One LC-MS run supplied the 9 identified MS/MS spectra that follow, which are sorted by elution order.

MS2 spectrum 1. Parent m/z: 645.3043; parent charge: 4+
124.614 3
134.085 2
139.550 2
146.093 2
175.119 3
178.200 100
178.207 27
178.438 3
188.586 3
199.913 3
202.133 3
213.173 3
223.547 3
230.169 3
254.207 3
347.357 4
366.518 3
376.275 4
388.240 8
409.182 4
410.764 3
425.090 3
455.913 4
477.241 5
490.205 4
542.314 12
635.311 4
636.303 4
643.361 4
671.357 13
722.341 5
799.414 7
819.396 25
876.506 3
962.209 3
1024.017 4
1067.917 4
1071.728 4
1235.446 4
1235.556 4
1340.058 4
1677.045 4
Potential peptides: {"[+229.1629]-ASPGEQGTGGGSQGGSGGTPSGTAGSSR": "strong"}
Explained peaks:
124.614 3 ?
134.085 2 ?
139.550 2 ?
146.093 2 ?
175.119 3 y1
178.200 100 ?
178.207 27 ?
178.438 3 ?
188.586 3 ?
199.913 3 ?
202.133 3 ?
213.173 3 ?
223.547 3 ?
230.169 3 tag ion
254.207 3 ?
347.357 4 ?
366.518 3 ?
376.275 4 ?
388.240 8 b2
409.182 4 ?
410.764 3 ?
425.090 3 ?
455.913 4 ?
477.241 5 y5
490.205 4 ?
542.314 12 b4
635.311 4 y7
636.303 4 ?
643.361 4 a5
671.357 13 b5
722.341 5 y8
799.414 7 b6
819.396 25 y9
876.506 3 ?
962.209 3 ?
1024.017 4 ?
1067.917 4 ?
1071.728 4 ?
1235.446 4 ?
1235.556 4 y15
1340.058 4 ?
1677.045 4 ?

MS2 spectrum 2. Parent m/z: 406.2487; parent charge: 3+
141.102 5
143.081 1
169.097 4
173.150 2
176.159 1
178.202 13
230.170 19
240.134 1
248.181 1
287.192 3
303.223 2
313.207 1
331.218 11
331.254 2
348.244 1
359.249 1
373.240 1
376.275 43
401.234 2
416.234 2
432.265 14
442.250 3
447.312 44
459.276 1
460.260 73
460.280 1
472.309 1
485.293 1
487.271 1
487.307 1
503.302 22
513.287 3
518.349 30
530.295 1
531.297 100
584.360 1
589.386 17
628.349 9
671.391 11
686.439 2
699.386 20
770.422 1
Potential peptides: {"[+229.1629]-TEAPAAAK[+229.1629]": "very strong"}
Explained peaks:
141.102 5 internal AP-CO
143.081 1 internal AA
169.097 4 internal AP
173.150 2 ?
176.159 1 ?
178.202 13 ?
230.170 19 tag ion
240.134 1 internal APA
248.181 1 ?
287.192 3 ?
303.223 2 a1
313.207 1 ?
331.218 11 b1
331.254 2 ?
348.244 1 ?
359.249 1 y1-NH3
373.240 1 ?
376.275 43 y1
401.234 2 ?
416.234 2 ?
432.265 14 a2
442.250 3 b2-H2O
447.312 44 y2
459.276 1 ?
460.260 73 b2
460.280 1 ?
472.309 1 ?
485.293 1 ?
487.271 1 ?
487.307 1 ?
503.302 22 a3
513.287 3 b3-H2O
518.349 30 y3
530.295 1 ?
531.297 100 b3
584.360 1 ?
589.386 17 y4
628.349 9 b4
671.391 11 a5
686.439 2 y5
699.386 20 b5
770.422 1 b6

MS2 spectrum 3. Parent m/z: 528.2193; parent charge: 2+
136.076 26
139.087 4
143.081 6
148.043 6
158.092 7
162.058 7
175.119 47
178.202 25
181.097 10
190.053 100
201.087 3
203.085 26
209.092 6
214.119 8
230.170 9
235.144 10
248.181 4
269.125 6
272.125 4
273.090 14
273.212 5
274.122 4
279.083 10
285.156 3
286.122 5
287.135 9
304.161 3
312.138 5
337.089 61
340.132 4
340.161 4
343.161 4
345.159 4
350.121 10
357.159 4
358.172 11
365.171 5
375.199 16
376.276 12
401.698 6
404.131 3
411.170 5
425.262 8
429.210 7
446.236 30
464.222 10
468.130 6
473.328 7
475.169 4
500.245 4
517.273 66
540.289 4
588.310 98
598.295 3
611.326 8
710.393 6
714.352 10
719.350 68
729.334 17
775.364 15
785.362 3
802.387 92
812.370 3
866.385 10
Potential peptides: {"[+42.0106]-M[+15.9949]M[+15.9949]MAAAAER": "very strong"}
Explained peaks:
136.076 26 ?
139.087 4 ?
143.081 6 internal AA
148.043 6 ?
158.092 7 y1-NH3
162.058 7 a1
175.119 47 y1
178.202 25 ?
181.097 10 ?
190.053 100 b1
201.087 3 internal AE
203.085 26 internal MA
209.092 6 ?
214.119 8 internal AAA
230.170 9 ?
235.144 10 ?
248.181 4 ?
269.125 6 ?
272.125 4 internal AAE
273.090 14 b2-CH4SO
273.212 5 ?
274.122 4 internal MAA
279.083 10 internal M[+15.9949]M
285.156 3 internal AAAA
286.122 5 ?
287.135 9 y2-NH3
304.161 3 y2
312.138 5 ?
337.089 61 b2
340.132 4 ?
340.161 4 ?
343.161 4 internal AAAE
345.159 4 internal MAAA
350.121 10 internal M[+15.9949]MA
357.159 4 ?
358.172 11 y3-NH3
365.171 5 ?
375.199 16 y3
376.276 12 ?
401.698 6 ?
404.131 3 b3-CH4SO
411.170 5 ?
425.262 8 ?
429.210 7 y4-NH3
446.236 30 y4
464.222 10 ?
468.130 6 b3
473.328 7 ?
475.169 4 b4-CH4SO
500.245 4 y5-NH3
517.273 66 y5
540.289 4 ?
588.310 98 y6
598.295 3 ?
611.326 8 ?
710.393 6 ?
714.352 10 ?
719.350 68 y7
729.334 17 ?
775.364 15 ?
785.362 3 ?
802.387 92 y8-CH4SO
812.370 3 ?
866.385 10 y8

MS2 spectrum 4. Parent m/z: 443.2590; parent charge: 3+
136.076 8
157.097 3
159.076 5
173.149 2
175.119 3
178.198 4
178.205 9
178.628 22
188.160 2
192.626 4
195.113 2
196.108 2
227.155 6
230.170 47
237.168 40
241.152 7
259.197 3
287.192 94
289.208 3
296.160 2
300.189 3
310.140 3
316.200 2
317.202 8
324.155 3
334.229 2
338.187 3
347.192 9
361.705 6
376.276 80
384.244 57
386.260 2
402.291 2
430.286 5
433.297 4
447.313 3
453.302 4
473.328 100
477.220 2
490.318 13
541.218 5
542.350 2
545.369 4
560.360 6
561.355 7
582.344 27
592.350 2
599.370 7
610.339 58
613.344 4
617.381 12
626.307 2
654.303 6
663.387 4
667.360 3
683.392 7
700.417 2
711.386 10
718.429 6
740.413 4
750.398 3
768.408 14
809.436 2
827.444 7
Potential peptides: {"[+229.1629]-GPPETGSPK[+229.1629]": "very strong"}
Explained peaks:
136.076 8 ?
157.097 3 ?
159.076 5 internal TG
173.149 2 ?
175.119 3 ?
178.198 4 ?
178.205 9 ?
178.628 22 ?
188.160 2 ?
192.626 4 ?
195.113 2 internal PP
196.108 2 ?
227.155 6 ?
230.170 47 tag ion
237.168 40 y2(2+)
241.152 7 ?
259.197 3 a1
287.192 94 b1
289.208 3 ?
296.160 2 ?
300.189 3 y4-H2O(2+)
310.140 3 ?
316.200 2 ?
317.202 8 ?
324.155 3 internal PPE
334.229 2 ?
338.187 3 ?
347.192 9 ?
361.705 6 ?
376.276 80 y1
384.244 57 b2
386.260 2 ?
402.291 2 ?
430.286 5 ?
433.297 4 ?
447.313 3 ?
453.302 4 a3
473.328 100 y2
477.220 2 ?
490.318 13 ?
541.218 5 ?
542.350 2 y3-H2O
545.369 4 ?
560.360 6 y3
561.355 7 ?
582.344 27 a4
592.350 2 ?
599.370 7 y4-H2O
610.339 58 b4
613.344 4 ?
617.381 12 y4
626.307 2 ?
654.303 6 ?
663.387 4 ?
667.360 3 ?
683.392 7 a5
700.417 2 y5-H2O
711.386 10 b5
718.429 6 y5
740.413 4 a6
750.398 3 b6-H2O
768.408 14 b6
809.436 2 ?
827.444 7 ?

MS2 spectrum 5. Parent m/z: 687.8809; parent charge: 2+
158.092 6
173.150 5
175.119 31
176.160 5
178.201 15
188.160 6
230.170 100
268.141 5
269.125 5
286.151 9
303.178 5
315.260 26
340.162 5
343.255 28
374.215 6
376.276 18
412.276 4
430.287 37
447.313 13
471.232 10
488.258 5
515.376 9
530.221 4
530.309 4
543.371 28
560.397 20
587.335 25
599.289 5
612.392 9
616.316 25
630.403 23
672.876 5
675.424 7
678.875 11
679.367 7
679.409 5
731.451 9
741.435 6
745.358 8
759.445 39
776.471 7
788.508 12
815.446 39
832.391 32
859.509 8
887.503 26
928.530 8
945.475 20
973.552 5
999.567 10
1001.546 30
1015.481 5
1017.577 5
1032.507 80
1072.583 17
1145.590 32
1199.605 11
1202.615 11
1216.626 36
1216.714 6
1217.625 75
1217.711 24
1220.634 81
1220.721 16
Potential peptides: {"[+229.1629]-LSISEQNAQR": "very strong"}
Explained peaks:
158.092 6 y1-NH3
173.150 5 ?
175.119 31 y1
176.160 5 ?
178.201 15 ?
188.160 6 ?
230.170 100 tag ion
268.141 5 ?
269.125 5 ?
286.151 9 y2-NH3
303.178 5 y2
315.260 26 a1
340.162 5 ?
343.255 28 b1
374.215 6 y3
376.276 18 ?
412.276 4 b2-H2O
430.287 37 b2
447.313 13 ?
471.232 10 y4-NH3
488.258 5 y4
515.376 9 a3
530.221 4 ?
530.309 4 ?
543.371 28 b3
560.397 20 ?
587.335 25 ?
599.289 5 y5-NH3
612.392 9 b4-H2O
616.316 25 y5
630.403 23 b4
672.876 5 ?
675.424 7 ?
678.875 11 precursor-H2O(2+)
679.367 7 precursor-NH3(2+)
679.409 5 ?
731.451 9 a5
741.435 6 b5-H2O
745.358 8 y6
759.445 39 b5
776.471 7 ?
788.508 12 ?
815.446 39 ?
832.391 32 y7
859.509 8 a6
887.503 26 b6
928.530 8 ?
945.475 20 y8
973.552 5 a7
999.567 10 ?
1001.546 30 b7
1015.481 5 y9-NH3
1017.577 5 ?
1032.507 80 y9
1072.583 17 b8
1145.590 32 ?
1199.605 11 ?
1202.615 11 ?
1216.626 36 ?
1216.714 6 ?
1217.625 75 ?
1217.711 24 ?
1220.634 81 ?
1220.721 16 ?

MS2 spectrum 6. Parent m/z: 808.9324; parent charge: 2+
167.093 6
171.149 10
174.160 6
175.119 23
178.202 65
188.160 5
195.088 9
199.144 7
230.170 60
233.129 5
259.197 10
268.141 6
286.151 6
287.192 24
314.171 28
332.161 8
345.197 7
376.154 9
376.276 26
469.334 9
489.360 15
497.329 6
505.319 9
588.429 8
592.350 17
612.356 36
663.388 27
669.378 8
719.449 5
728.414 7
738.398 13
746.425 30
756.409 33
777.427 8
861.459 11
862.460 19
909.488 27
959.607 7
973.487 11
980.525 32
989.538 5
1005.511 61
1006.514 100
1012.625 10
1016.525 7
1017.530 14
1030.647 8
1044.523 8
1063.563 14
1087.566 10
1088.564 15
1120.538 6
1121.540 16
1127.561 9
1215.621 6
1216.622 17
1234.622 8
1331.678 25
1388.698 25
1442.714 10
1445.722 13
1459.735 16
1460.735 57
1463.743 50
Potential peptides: {"[+229.1629]-GPLDGSPYAQVQR": "very strong"}
Explained peaks:
167.093 6 ?
171.149 10 ?
174.160 6 ?
175.119 23 y1
178.202 65 ?
188.160 5 ?
195.088 9 ?
199.144 7 ?
230.170 60 tag ion
233.129 5 ?
259.197 10 a1
268.141 6 ?
286.151 6 y2-NH3
287.192 24 b1
314.171 28 ?
332.161 8 internal PYA
345.197 7 ?
376.154 9 ?
376.276 26 ?
469.334 9 a3
489.360 15 ?
497.329 6 b3
505.319 9 ?
588.429 8 ?
592.350 17 ?
612.356 36 b4
663.388 27 ?
669.378 8 b5
719.449 5 ?
728.414 7 a6
738.398 13 b6-H2O
746.425 30 ?
756.409 33 b6
777.427 8 ?
861.459 11 y7
862.460 19 ?
909.488 27 ?
959.607 7 ?
973.487 11 ?
980.525 32 ?
989.538 5 ?
1005.511 61 y9
1006.514 100 ?
1012.625 10 ?
1016.525 7 b8
1017.530 14 ?
1030.647 8 ?
1044.523 8 ?
1063.563 14 ?
1087.566 10 b9
1088.564 15 ?
1120.538 6 y10
1121.540 16 ?
1127.561 9 ?
1215.621 6 b10
1216.622 17 ?
1234.622 8 ?
1331.678 25 ?
1388.698 25 ?
1442.714 10 ?
1445.722 13 ?
1459.735 16 ?
1460.735 57 ?
1463.743 50 ?

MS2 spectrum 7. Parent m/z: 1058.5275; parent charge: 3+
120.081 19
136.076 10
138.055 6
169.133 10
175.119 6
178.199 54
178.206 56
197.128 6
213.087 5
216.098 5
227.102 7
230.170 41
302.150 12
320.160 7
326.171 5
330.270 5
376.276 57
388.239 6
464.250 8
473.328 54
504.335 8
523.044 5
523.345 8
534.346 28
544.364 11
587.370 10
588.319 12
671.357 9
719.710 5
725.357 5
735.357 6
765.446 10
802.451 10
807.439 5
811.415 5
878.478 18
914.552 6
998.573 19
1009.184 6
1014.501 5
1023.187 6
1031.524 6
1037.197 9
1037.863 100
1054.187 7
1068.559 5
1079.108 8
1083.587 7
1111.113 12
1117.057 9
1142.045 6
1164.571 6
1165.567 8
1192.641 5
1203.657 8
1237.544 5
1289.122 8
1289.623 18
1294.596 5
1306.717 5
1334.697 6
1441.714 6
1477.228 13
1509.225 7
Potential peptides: {"[+229.1629]-GTAEM[+15.9949]VLAELYVSDREGNDATGDGTK[+229.1629]": "strong"}
Explained peaks:
120.081 19 ?
136.076 10 imm. Y
138.055 6 ?
169.133 10 ?
175.119 6 ?
178.199 54 ?
178.206 56 ?
197.128 6 ?
213.087 5 ?
216.098 5 ?
227.102 7 ?
230.170 41 tag ion
302.150 12 ?
320.160 7 ?
326.171 5 ?
330.270 5 ?
376.276 57 y1
388.239 6 b2
464.250 8 ?
473.328 54 ?
504.335 8 ?
523.044 5 ?
523.345 8 ?
534.346 28 y3
544.364 11 ?
587.370 10 ?
588.319 12 b4
671.357 9 b5-CH4SO
719.710 5 ?
725.357 5 y12(2+)
735.357 6 b5
765.446 10 ?
802.451 10 ?
807.439 5 y6
811.415 5 ?
878.478 18 y7
914.552 6 ?
998.573 19 ?
1009.184 6 ?
1014.501 5 ?
1023.187 6 ?
1031.524 6 ?
1037.197 9 precursor-CH4SO(3+)
1037.863 100 ?
1054.187 7 ?
1068.559 5 ?
1079.108 8 ?
1083.587 7 b9-CH4SO
1111.113 12 ?
1117.057 9 ?
1142.045 6 ?
1164.571 6 y10
1165.567 8 y10 isotope
1192.641 5 ?
1203.657 8 ?
1237.544 5 ?
1289.122 8 ?
1289.623 18 ?
1294.596 5 ?
1306.717 5 ?
1334.697 6 ?
1441.714 6 ?
1477.228 13 ?
1509.225 7 ?

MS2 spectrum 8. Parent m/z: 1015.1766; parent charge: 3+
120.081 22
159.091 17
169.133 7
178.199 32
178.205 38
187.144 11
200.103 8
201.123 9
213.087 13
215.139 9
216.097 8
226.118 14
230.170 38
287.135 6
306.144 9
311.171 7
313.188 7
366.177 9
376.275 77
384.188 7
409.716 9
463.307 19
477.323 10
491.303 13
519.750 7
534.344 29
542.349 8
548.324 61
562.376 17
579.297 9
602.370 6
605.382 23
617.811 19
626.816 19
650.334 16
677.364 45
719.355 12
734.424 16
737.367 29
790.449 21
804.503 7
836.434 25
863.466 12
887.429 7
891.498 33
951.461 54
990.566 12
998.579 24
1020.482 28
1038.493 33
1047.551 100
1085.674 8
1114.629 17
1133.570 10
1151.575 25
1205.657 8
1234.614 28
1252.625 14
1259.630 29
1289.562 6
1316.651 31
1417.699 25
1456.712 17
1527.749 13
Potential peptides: {"[+229.1629]-GYEASVDSLTFGAVTGPDPSEEAGTK[+229.1629]": "very strong"}
Explained peaks:
120.081 22 imm. F
159.091 17 ?
169.133 7 ?
178.199 32 ?
178.205 38 ?
187.144 11 internal LT-CO
200.103 8 ?
201.123 9 internal SL
213.087 13 internal PD
215.139 9 internal LT
216.097 8 ?
226.118 14 ?
230.170 38 tag ion
287.135 6 ?
306.144 9 internal TFG
311.171 7 ?
313.188 7 ?
366.177 9 ?
376.275 77 y1
384.188 7 ?
409.716 9 ?
463.307 19 ?
477.323 10 y2
491.303 13 ?
519.750 7 ?
534.344 29 y3
542.349 8 ?
548.324 61 ?
562.376 17 ?
579.297 9 b3
602.370 6 ?
605.382 23 y4
617.811 19 ?
626.816 19 ?
650.334 16 b4
677.364 45 ?
719.355 12 b5-H2O
734.424 16 y5
737.367 29 b5
790.449 21 ?
804.503 7 ?
836.434 25 b6
863.466 12 y6
887.429 7 ?
891.498 33 ?
951.461 54 b7
990.566 12 ?
998.579 24 ?
1020.482 28 b8-H2O
1038.493 33 b8
1047.551 100 y8
1085.674 8 ?
1114.629 17 ?
1133.570 10 b9-H2O
1151.575 25 b9
1205.657 8 ?
1234.614 28 b10-H2O
1252.625 14 b10
1259.630 29 y10
1289.562 6 ?
1316.651 31 y11
1417.699 25 y12
1456.712 17 b12
1527.749 13 b13

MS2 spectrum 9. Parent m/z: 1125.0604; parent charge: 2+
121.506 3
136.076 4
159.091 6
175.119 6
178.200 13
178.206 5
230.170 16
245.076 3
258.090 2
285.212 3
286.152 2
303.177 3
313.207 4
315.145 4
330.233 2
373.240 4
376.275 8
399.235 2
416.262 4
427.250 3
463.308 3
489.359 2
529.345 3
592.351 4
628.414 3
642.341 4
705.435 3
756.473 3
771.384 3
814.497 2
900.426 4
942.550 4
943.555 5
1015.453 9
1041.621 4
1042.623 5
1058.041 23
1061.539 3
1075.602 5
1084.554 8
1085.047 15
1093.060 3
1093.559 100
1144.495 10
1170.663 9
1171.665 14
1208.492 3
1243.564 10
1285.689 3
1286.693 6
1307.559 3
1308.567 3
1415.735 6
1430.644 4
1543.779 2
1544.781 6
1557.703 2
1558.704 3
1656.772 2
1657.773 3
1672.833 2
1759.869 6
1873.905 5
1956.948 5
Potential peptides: {"[+229.1629]-M[+15.9949]NSQEEDEVWQVIIGAR": "strong"}
Explained peaks:
121.506 3 ?
136.076 4 ?
159.091 6 imm. W
175.119 6 y1
178.200 13 ?
178.206 5 ?
230.170 16 tag ion
245.076 3 ?
258.090 2 ?
285.212 3 ?
286.152 2 y3-NH3
303.177 3 y3
313.207 4 ?
315.145 4 ?
330.233 2 ?
373.240 4 ?
376.275 8 ?
399.235 2 y4-NH3
416.262 4 y4
427.250 3 b2-CH4SO
463.308 3 ?
489.359 2 ?
529.345 3 y5
592.351 4 ?
628.414 3 y6
642.341 4 b4-CH4SO
705.435 3 ?
756.473 3 y7
771.384 3 b5-CH4SO
814.497 2 ?
900.426 4 b6-CH4SO
942.550 4 y8
943.555 5 y8 isotope
1015.453 9 b7-CH4SO
1041.621 4 y9
1042.623 5 ?
1058.041 23 ?
1061.539 3 ?
1075.602 5 ?
1084.554 8 ?
1085.047 15 ?
1093.060 3 precursor-CH4SO(2+)
1093.559 100 ?
1144.495 10 b8-CH4SO
1170.663 9 y10
1171.665 14 ?
1208.492 3 b8
1243.564 10 b9-CH4SO
1285.689 3 y11
1286.693 6 ?
1307.559 3 b9
1308.567 3 b9 isotope
1415.735 6 ?
1430.644 4 ?
1543.779 2 y13
1544.781 6 ?
1557.703 2 b11-CH4SO
1558.704 3 b11-CH4SO isotope
1656.772 2 b12-CH4SO
1657.773 3 b12-CH4SO isotope
1672.833 2 ?
1759.869 6 ?
1873.905 5 ?
1956.948 5 ?

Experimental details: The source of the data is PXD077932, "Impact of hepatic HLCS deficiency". Sample: Mus musculus. Conditions of this sample: run type: fraction series; material: liver; genotype: Hlcs floxed; time: 24 h fasted; tmt mix: eGFP-injected control and iCre-injected Hlcs liver knockout; fraction: 15. Digestion: trypsin. Instrument: Orbitrap Fusion Lumos (fragmentation by HCD).